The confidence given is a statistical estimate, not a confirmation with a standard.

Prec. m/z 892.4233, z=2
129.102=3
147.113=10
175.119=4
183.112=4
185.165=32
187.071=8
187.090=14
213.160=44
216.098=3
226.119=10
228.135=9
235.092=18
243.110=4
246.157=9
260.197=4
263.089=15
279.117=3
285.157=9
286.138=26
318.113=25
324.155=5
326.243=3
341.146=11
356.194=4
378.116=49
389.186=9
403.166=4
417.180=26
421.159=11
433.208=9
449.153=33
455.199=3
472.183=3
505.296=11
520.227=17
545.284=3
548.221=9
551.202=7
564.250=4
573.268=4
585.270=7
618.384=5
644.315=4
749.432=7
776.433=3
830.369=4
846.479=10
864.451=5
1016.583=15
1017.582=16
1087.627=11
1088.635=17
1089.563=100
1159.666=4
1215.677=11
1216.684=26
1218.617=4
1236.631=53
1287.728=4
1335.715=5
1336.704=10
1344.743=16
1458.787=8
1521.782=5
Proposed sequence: MMDAVFPQDMLSASLK
Conf.: 99%
Modified residues: none | Elemental formula: C77H126N18O24S3 | Calculated mass: 1782.8354 Da | Error: -1.9 ppm | Explained intensity: 57% | Cleavages seen: 10 of 15 | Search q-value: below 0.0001 | Source protein: Cobyrinic acid a,c-diamide synthase (Pden_5035, A1BC51) | Residues: 321-336 | Stretches of unproven order: P7-Q8, D9-M10, S12-S14
Assigned peaks: y1-H2O+ = 129.102, y1+ = 147.113, int(DA) = 187.071, int(PQ) = 226.119, a2+ = 235.092, y2+ = 260.197, b2+ = 263.089, int(DAV) = 286.138, int(MDA) = 318.113, int(PQD) = 341.146, b3+ = 378.116, int(MDAV) = 417.180, a4+ = 421.159, int(DAVF) = 433.208, b4+ = 449.153, int(PQDM) = 472.183, y5+ = 505.296, a5+ = 520.227, y10++ = 545.284, b5+ = 548.221, int(PQDML) = 585.270, y6+ = 618.384, y8+ = 864.451, y10+ = 1089.563, y11-H2O+ = 1218.617, y11+ = 1236.631
Probably co-isolated: IVLNGAGAAGIAC[+57.0215]LELLK [z=2] - b2+ = 213.160, b3+ = 326.243, y7+ = 846.479, y9+ = 1016.583, y10+ = 1087.627, y12+ = 1215.677

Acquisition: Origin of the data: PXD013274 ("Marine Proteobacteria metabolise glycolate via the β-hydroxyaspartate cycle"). The sample was prepared from Paracoccus denitrificans PD1222. Conditions of this sample: strain: PD1222; material: cells; time: mid-exponential phase; extract: SDS lysate, tryptic peptides (SP3). The peptides come from proteins digested with trypsin. The experiment used Q Exactive as its mass spectrometer.